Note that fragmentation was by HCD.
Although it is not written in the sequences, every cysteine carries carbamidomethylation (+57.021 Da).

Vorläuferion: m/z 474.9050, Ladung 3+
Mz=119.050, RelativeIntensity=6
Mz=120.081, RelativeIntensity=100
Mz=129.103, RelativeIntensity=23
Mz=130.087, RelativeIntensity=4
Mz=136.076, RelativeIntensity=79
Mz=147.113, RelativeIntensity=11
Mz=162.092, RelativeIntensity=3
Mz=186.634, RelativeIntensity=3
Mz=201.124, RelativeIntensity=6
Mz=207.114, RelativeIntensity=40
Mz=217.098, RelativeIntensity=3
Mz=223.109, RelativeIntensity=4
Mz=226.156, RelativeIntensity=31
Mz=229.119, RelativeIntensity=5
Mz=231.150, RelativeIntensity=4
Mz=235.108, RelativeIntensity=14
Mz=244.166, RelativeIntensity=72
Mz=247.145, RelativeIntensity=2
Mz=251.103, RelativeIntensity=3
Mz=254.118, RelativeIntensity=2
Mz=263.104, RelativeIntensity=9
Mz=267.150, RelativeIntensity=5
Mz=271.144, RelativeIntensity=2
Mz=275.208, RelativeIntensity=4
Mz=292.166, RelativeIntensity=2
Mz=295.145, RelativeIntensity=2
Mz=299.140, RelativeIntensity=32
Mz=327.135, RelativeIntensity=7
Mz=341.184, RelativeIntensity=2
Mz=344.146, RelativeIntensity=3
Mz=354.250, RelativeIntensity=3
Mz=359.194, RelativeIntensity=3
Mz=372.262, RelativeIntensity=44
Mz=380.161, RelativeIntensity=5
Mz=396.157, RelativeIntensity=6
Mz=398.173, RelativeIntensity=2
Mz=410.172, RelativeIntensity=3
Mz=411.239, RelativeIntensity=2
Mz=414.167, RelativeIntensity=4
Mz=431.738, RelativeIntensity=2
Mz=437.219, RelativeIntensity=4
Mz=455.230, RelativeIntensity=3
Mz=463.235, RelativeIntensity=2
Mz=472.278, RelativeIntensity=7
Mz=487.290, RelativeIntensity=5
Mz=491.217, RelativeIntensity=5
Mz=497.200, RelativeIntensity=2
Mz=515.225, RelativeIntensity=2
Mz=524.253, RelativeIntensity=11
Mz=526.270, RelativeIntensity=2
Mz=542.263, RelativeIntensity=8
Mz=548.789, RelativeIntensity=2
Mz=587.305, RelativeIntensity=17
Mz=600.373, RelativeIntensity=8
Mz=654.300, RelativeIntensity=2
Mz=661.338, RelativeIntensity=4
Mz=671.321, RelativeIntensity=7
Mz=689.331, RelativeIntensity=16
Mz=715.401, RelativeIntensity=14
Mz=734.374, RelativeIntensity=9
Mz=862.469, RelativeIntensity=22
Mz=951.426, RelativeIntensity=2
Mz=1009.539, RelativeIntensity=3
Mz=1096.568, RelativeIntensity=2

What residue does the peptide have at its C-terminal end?
Lysine, i.e. K.

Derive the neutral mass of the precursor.
1421.693 Da = 3 × (m/z − 1.00728).

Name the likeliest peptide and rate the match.
#1 KYYSFFDLDPK | high, 99%

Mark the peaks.
147.113 y1, 244.166 y2, 359.194 y3, 472.278 y4, 587.305 y5, 734.374 y6, 292.166 b2, 455.230 b3, 542.263 b4, 689.331 b5, 951.426 b7, 129.103 y1-H2O, 130.087 y1-NH3, 226.156 y2-H2O, 341.184 y3-H2O, 437.219 b3-H2O, 524.253 b4-H2O, 671.321 b5-H2O, 661.338 a5, 201.124 internal-DL-CO, 207.114 internal-SF-CO, 217.098 internal-SF-H2O, 223.109 internal-YS-CO, 229.119 internal-DL, 235.108 internal-SF, 251.103 internal-YS, 263.104 internal-FD, 267.150 internal-FF-CO, 295.145 internal-FF, 299.140 internal-YY-CO, 327.135 internal-YY, 344.146 internal-DLD, 380.161 internal-YSF-H2O, 396.157 internal-YYS-H2O, 398.173 internal-YSF, 410.172 internal-FFD, 414.167 internal-YYS, 491.217 internal-FDLD, 120.081 immonium F, 136.076 immonium Y

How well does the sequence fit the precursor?
Referenced to the computed m/z of 474.9028, the error is +4.5 ppm.

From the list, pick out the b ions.
b2, b3, b4, b5 and b7.

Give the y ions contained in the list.
y1, y2, y3, y4, y5 and y6.

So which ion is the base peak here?
The peak at m/z 120.081 is the ion immonium F, which here means the immonium ion of phenylalanine.